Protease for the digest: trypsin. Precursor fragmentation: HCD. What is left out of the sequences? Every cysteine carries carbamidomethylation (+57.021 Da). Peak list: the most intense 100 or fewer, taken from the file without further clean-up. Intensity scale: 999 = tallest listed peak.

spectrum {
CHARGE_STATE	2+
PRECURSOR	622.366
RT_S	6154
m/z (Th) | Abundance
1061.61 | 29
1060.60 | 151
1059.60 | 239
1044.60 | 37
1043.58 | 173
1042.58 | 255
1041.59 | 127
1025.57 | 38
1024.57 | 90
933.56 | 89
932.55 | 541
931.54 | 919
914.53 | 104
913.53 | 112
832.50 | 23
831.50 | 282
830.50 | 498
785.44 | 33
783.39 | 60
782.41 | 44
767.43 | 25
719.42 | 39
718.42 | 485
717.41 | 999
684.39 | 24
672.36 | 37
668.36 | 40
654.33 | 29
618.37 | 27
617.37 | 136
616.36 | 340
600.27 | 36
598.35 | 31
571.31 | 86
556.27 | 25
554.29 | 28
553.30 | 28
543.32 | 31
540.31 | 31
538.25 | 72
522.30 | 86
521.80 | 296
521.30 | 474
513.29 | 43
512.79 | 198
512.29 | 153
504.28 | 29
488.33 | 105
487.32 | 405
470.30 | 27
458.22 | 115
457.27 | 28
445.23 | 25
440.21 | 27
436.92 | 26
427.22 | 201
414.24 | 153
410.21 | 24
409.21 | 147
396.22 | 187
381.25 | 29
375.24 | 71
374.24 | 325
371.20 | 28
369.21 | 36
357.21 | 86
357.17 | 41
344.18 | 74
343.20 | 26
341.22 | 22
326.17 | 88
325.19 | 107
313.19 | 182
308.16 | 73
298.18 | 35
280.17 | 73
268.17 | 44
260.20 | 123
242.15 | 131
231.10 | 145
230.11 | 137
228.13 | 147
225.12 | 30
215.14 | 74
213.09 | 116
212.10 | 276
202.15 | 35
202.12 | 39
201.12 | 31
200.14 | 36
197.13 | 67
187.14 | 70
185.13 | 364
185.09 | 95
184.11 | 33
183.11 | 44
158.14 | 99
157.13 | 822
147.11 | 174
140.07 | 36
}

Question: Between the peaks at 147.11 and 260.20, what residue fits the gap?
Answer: gap=113.09; residue=leucine or isoleucine (L/I); residue mass=113.08

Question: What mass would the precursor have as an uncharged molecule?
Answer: Result 1242.717 Da; calc: (m/z − 1.00728) × 2.

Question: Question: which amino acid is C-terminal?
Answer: That is lysine (K).

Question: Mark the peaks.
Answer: y1 +K at 147.11; y2 +L at 260.20; y3 +N at 374.24; y4 +L at 487.32; y5 +E at 616.36; y6 +T at 717.41; y7 +L at 830.50; y8 +T at 931.54; y9 +Q at 1059.60; b2 +AL at 185.13; b3 +Q at 313.19; b4 +T at 414.24; y3-NH3 at 357.21; y5-H2O at 598.35; y8-H2O at 913.53; y8-H2O++ at 457.27; y9-H2O at 1041.59; y9-NH3 at 1042.58; y9-H2O++ at 521.30; b4-H2O at 396.22; a2 at 157.13; int. TL-CO at 187.14; int. TL-H2O at 197.13; int. LN-CO at 200.14; int. QT-CO at 202.12; int. QT-H2O at 212.10; int. TE-H2O at 213.09; int. TL at 215.14; int. LN at 228.13; int. QT at 230.11; int. TE at 231.10; int. LQ at 242.15; int. LQT-H2O at 325.19; int. LTE-H2O at 326.17; int. LNL at 341.22; int. LQT at 343.20; int. LTE at 344.18; int. ELN at 357.17; int. TLTE at 445.23; int. TELN at 458.22; a2 isotope at 158.14; y3 isotope at 375.24; y4 isotope at 488.33; y9-H2O++ isotope at 521.80; y9-H2O++ 2nd isotope at 522.30; y5 isotope at 617.37; y5 2nd isotope at 618.37; y6 isotope at 718.42; y6 2nd isotope at 719.42; y7 isotope at 831.50; y7 2nd isotope at 832.50; y8-H2O isotope at 914.53; y8 isotope at 932.55; y8 2nd isotope at 933.56; y9-NH3 isotope at 1043.58; y9 isotope at 1060.60

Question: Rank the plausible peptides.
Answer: ALQTLTELNLK
Confidence: 99%
Not ruled out: n/a

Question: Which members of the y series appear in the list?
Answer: y1, y2, y3, y4, y5, y6, y7, y8 and y9.

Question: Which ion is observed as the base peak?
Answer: Peak at m/z 717.41, assigned y6: the last 6 residues (TELNLK), charge 1+.